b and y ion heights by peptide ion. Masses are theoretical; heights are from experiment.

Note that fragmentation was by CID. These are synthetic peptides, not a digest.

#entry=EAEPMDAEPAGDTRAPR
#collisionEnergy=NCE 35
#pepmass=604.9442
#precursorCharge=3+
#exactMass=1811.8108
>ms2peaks
175.119   7 "y1"
201.087   25 "b2"
250.159   6 "y4²⁺"
272.172   21 "y2"
300.682   42 "y5²⁺"
330.130   81 "b3"
343.209   12 "y3"
358.196   12 "y6²⁺"
386.707   49 "y7²⁺"
422.225   11 "y8²⁺"
427.182   25 "b4"
470.752   533 "y9²⁺"
499.310   4 "y4"
535.273   361 "y10²⁺"
558.223   11 "b5"
570.791   645 "y11²⁺"
600.358   1 "y5"
628.305   509 "y12²⁺"
673.250   19 "b6"
693.825   98 "y13²⁺"
715.385   10 "y6"
735.812   24 "b14²⁺"
742.352   999 "y14²⁺"
744.287   63 "b7"
771.330   20 "b15²⁺"
772.406   9 "y7"
806.873   416 "y15²⁺"
842.391   37 "y16²⁺"
843.443   8 "y8"
873.329   6 "b8"
940.496   7 "y9"
1098.441   1 "b11"
1213.468   1 "b12"

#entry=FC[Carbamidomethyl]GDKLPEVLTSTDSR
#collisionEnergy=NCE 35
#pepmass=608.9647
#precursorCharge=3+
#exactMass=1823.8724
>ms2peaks
175.119   19 "y1"
189.093   8 "y3²⁺"
262.151   190 "y2"
283.132   22 "y5²⁺"
308.106   112 "b2"
333.656   35 "y6²⁺"
361.171   6 "b6²⁺"
365.128   27 "b3"
377.178   115 "y3"
390.198   98 "y7²⁺"
409.697   40 "b7²⁺"
474.218   115 "b8²⁺"
478.226   305 "y4"
480.155   65 "b4"
504.254   47 "y9²⁺"
523.752   542 "b9²⁺"
552.780   322 "y10²⁺"
565.258   565 "y5"
580.294   999 "b10²⁺"
609.322   8 "y11²⁺"
630.818   250 "b11²⁺"
666.305   968 "y6"
673.370   58 "y12²⁺"
674.334   144 "b12²⁺"
721.334   294 "b6"
724.858   108 "b13²⁺"
730.883   27 "y13²⁺"
779.389   241 "y7"
782.372   431 "b14²⁺"
818.387   42 "b7"
878.458   76 "y8"
947.429   89 "b8"
1046.498   105 "b9"
1104.553   21 "y10"
1159.582   36 "b10"
1217.637   2 "y11"
1260.629   3 "b11"
1347.661   2 "b12"

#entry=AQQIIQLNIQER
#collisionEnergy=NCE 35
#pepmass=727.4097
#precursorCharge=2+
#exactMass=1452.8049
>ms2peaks
200.103   2 "b2"
304.162   126 "y2"
328.162   217 "b3"
432.220   384 "y3"
441.246   345 "b4"
450.749   21 "y7²⁺"
507.291   16 "y8²⁺"
545.304   247 "y4"
554.330   391 "b5"
563.833   9 "y9²⁺"
627.862   492 "y10²⁺"
659.347   873 "y5"
682.388   308 "b6"
691.891   31 "y11²⁺"
772.431   560 "y6"
795.472   532 "b7"
900.490   999 "y7"
909.515   143 "b8"
1013.574   838 "y8"
1022.599   411 "b9"
1126.658   249 "y9"
1150.658   140 "b10"
1254.716   157 "y10"
1279.700   88 "b11"

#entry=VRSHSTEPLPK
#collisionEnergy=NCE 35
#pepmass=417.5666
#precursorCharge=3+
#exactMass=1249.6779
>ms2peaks
147.113   49 "y1"
172.108   5 "b3²⁺"
179.128   3 "y3²⁺"
227.655   119 "y4²⁺"
240.638   204 "b4²⁺"
244.166   302 "y2"
256.177   12 "b2"
284.154   207 "b5²⁺"
334.677   59 "b6²⁺"
342.700   13 "y6²⁺"
343.209   17 "b3"
357.250   20 "y3"
386.216   87 "y7²⁺"
399.199   999 "b7²⁺"
447.725   184 "b8²⁺"
454.302   389 "y4"
480.268   279 "b4"
498.261   39 "y9²⁺"
504.267   380 "b9²⁺"
552.793   76 "b10²⁺"
567.300   25 "b5"
576.312   16 "y10²⁺"
583.345   127 "y5"
668.347   9 "b6"
684.393   136 "y6"
771.425   88 "y7"
797.390   46 "b7"
894.443   2 "b8"
1007.527   15 "b9"

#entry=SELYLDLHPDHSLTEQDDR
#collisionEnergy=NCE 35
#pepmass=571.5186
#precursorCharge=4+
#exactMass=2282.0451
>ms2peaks
175.119   11 "y1"
217.082   278 "b2"
267.119   3 "y4²⁺"
290.146   92 "y2"
330.166   83 "b3"
367.504   1 "y9³⁺"
382.164   14 "y6²⁺"
405.173   14 "y3"
405.846   7 "y10³⁺"
438.707   8 "y7²⁺"
469.889   13 "b12³⁺"
482.223   13 "y8²⁺"
486.245   25 "b8²⁺"
493.229   35 "b4"
507.584   32 "b13³⁺"
533.231   35 "y4"
541.267   24 "b14³⁺"
550.752   66 "y9²⁺"
559.920   94 "y14³⁺"
592.285   20 "b10²⁺"
597.615   80 "y15³⁺"
606.313   10 "b5"
608.265   4 "y10²⁺"
651.969   999 "y16³⁺"
656.792   113 "y11²⁺"
660.815   19 "b11²⁺"
662.274   32 "y5"
703.652   43 "b18³⁺"
704.331   33 "b12²⁺"
721.340   70 "b6"
725.321   33 "y12²⁺"
732.678   41 "y18³⁺"
760.873   15 "b13²⁺"
763.322   61 "y6"
781.863   28 "y13²⁺"
811.396   7 "b14²⁺"
839.377   45 "y14²⁺"
875.918   4 "b15²⁺"
876.406   9 "y7"
895.919   75 "y15²⁺"
963.438   5 "y8"
971.483   1 "b8"
997.461   5 "b17²⁺"
1054.974   1 "b18²⁺"
1100.497   1 "y9"
1215.524   1 "y10"

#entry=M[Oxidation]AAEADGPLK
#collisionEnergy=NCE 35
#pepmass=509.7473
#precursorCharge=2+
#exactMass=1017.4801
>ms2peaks
147.113   16 "y1"
219.080   432 "b2"
260.197   9 "y2"
265.153   4 "y5²⁺"
290.117   251 "b3"
357.250   42 "y3"
365.193   5 "y7²⁺"
400.711   57 "y8²⁺"
414.271   388 "y4"
419.159   199 "b4"
436.230   11 "y9²⁺"
490.197   87 "b5"
529.298   229 "y5"
600.335   489 "y6"
605.224   189 "b6"
662.245   18 "b7"
729.378   881 "y7"
759.298   8 "b8"
800.415   999 "y8"
871.452   135 "y9"
872.382   127 "b9"

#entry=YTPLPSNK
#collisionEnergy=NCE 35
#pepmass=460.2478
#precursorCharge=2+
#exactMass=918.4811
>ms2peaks
147.113   3 "y1"
223.124   1 "y4²⁺"
261.156   1 "y2"
265.118   497 "b2"
328.192   610 "y6²⁺"
348.188   1 "y3"
362.171   2 "b3"
378.716   7 "y7²⁺"
445.241   74 "y4"
475.255   23 "b4"
558.325   7 "y5"
572.308   1 "b5"
655.377   999 "y6"
659.340   1 "b6"
756.425   4 "y7"
773.383   2 "b7"

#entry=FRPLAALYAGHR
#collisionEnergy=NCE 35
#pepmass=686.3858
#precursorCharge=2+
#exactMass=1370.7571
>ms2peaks
304.177   232 "b2"
312.178   11 "y2"
358.696   5 "y6²⁺"
369.199   17 "y3"
385.240   4 "b7²⁺"
394.214   2 "y7²⁺"
401.230   7 "b3"
429.733   8 "y8²⁺"
440.236   28 "y4"
466.771   13 "b8²⁺"
486.275   12 "y9²⁺"
502.290   5 "b9²⁺"
514.314   14 "b4"
530.801   3 "b10²⁺"
534.801   57 "y10²⁺"
585.351   63 "b5"
599.330   44 "b11²⁺"
603.300   63 "y5"
612.852   51 "y11²⁺"
656.388   303 "b6"
716.384   60 "y6"
769.472   34 "b7"
787.421   91 "y7"
858.458   104 "y8"
932.535   36 "b8"
971.542   20 "y9"
1003.572   49 "b9"
1060.594   93 "b10"
1068.595   999 "y10"
1197.653   238 "b11"
1224.696   1 "y11"